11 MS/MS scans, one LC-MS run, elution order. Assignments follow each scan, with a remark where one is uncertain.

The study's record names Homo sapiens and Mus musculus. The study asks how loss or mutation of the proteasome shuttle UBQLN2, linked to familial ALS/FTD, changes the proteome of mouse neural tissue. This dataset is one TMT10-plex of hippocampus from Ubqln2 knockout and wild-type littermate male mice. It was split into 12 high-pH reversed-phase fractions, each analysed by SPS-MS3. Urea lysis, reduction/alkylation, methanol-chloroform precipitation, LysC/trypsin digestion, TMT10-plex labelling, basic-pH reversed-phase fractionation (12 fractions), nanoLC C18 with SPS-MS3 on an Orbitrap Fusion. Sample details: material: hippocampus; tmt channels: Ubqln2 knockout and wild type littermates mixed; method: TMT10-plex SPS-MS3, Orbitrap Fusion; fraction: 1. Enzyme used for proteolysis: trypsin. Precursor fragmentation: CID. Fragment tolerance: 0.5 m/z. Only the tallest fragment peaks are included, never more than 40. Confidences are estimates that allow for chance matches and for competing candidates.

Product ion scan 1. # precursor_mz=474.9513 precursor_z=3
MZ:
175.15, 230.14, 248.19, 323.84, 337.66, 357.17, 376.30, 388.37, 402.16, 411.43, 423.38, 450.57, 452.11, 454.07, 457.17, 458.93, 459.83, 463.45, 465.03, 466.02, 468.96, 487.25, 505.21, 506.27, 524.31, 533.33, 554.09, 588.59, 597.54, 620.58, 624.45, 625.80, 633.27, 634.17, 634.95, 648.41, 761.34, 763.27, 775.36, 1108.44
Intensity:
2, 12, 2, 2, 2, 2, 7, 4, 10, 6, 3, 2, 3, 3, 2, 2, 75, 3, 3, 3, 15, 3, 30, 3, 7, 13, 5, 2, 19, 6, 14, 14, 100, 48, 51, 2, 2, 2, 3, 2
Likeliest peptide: [+229.1629]-SFLANREK[+229.1629]
Match confidence: uncertain
Ions assigned:
y1	376.30
y4++	388.37
b6++	459.83
precursor-H2O+++	468.96
y2-H2O	487.25
y2	505.21
y2 13C	506.27
b7++	524.31
y7++	554.09
b4	648.41
y4	775.36

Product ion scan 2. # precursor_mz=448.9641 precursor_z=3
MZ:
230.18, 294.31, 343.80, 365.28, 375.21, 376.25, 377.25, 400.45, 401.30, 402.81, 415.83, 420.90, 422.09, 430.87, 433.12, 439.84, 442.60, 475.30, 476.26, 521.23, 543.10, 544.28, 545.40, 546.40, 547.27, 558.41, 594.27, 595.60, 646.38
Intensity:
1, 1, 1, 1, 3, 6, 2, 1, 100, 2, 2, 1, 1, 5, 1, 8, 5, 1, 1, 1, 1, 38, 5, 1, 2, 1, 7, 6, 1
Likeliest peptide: no peptide assigned

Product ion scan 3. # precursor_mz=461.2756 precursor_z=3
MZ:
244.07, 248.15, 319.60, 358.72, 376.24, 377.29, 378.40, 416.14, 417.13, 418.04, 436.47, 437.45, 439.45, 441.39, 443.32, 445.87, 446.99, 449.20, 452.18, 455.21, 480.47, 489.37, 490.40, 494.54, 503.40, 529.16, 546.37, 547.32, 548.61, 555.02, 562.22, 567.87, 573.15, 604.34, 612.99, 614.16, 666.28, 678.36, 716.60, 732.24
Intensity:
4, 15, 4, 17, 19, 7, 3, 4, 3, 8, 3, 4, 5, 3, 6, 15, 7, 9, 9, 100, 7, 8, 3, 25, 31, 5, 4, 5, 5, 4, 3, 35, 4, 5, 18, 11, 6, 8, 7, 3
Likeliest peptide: unknown

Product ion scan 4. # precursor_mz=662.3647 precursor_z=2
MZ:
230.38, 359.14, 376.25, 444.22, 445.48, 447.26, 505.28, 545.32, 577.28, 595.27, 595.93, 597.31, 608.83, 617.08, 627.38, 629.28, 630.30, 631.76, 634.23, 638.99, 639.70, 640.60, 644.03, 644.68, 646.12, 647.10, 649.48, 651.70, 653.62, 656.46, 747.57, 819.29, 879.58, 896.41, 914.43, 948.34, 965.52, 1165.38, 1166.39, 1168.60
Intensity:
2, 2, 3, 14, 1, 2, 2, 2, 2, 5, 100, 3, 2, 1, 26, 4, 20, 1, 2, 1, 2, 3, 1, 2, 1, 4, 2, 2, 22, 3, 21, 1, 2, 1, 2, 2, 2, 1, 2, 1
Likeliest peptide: no reliable match

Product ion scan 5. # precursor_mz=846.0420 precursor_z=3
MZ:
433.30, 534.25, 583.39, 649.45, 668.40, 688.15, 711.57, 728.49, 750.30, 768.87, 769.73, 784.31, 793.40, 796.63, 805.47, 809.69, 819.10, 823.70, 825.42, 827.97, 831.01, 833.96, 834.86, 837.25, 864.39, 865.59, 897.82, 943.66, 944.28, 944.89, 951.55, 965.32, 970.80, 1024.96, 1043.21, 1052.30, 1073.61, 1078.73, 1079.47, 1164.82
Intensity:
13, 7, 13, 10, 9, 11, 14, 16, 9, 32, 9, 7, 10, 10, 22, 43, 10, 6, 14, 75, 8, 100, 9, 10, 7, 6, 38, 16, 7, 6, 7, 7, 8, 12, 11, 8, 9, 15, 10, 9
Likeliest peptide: no reliable match

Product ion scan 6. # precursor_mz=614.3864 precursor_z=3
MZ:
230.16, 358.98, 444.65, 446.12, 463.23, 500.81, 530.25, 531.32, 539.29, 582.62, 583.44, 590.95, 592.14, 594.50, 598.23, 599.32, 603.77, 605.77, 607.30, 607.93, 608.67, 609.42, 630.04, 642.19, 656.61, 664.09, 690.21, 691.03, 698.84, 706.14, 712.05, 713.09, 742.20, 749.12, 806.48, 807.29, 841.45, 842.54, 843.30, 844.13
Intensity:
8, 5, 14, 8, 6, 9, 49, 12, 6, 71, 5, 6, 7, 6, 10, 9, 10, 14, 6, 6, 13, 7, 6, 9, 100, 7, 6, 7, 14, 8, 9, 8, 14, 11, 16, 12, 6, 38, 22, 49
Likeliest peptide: [+229.1629]-ESPAQVLK[+229.1629]PGK[+229.1629]
Match confidence: favoured
Ions assigned:
b1	358.98
b2	446.12
y5++	500.81
y3	530.25
y3 13C	531.32
precursor-H2O+++	608.67
b8++	656.61
y9++	698.84
b5 or y10++	742.20
b6	841.45

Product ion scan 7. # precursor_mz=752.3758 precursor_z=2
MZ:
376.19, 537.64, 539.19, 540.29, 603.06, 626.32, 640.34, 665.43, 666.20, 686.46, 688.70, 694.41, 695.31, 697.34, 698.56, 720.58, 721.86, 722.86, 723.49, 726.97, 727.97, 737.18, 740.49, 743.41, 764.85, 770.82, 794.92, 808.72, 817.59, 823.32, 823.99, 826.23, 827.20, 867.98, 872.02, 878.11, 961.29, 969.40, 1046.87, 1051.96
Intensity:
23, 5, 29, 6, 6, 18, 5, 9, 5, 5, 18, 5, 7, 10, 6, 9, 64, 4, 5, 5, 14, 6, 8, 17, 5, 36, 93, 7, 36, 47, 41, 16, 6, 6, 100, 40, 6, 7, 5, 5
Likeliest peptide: none found

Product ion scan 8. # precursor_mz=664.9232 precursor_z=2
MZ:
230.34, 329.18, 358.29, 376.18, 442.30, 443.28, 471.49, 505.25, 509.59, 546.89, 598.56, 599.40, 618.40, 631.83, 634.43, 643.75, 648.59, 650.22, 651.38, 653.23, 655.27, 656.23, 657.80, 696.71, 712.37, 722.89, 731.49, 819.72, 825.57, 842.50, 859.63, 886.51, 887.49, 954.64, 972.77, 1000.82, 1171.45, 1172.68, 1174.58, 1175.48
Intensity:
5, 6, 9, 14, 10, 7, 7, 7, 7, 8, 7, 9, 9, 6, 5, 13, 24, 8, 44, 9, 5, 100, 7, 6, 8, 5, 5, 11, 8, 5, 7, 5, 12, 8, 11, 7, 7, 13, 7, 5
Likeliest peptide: [+229.1629]-VNRGTVPK[+229.1629]
Match confidence: uncertain
Ions assigned:
b1	329.18
y1-H2O	358.29
y1	376.18
b3	599.40
precursor-H2O++	656.23
y5-H2O	712.37
y6	886.51

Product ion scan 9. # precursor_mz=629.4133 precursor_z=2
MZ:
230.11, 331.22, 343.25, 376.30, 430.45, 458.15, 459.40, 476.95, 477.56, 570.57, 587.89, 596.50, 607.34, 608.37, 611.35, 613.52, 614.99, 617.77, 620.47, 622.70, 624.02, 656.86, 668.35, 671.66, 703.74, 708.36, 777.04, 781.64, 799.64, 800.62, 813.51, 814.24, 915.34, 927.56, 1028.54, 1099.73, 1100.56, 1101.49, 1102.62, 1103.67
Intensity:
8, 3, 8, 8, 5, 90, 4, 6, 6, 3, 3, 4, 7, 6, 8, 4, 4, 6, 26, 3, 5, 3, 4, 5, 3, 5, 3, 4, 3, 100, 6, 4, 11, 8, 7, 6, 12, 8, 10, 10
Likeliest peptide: [+229.1629]-IDPLITK[+229.1629]
Match confidence: uncertain
Next best: [+229.1629]-LDPLITK[+229.1629] (uncertain)
Ions assigned (best match):
b1	343.25
y1	376.30
a2	430.45
b2	458.15
precursor-H2O++	620.47
b4	668.35
b5	781.64
y5	800.62
y6	915.34

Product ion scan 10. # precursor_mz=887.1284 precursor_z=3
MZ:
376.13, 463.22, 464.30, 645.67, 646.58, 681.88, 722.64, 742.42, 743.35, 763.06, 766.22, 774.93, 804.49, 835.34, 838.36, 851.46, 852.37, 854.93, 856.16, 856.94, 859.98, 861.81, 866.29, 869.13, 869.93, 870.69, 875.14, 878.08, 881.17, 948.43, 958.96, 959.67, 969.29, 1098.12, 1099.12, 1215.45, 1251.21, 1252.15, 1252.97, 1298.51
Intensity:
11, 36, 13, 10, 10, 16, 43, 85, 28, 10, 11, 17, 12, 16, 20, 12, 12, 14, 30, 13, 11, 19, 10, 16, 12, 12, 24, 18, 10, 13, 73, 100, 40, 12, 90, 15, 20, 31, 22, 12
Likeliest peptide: unassigned

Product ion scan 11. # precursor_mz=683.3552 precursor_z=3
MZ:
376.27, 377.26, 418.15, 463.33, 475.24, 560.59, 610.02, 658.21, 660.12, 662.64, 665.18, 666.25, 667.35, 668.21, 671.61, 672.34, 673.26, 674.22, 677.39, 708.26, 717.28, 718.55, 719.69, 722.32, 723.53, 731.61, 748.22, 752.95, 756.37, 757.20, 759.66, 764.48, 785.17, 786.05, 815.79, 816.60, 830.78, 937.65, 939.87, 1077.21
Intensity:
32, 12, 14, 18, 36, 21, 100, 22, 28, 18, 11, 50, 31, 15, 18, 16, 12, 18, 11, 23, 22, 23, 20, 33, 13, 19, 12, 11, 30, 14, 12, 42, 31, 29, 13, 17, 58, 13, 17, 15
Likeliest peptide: unidentified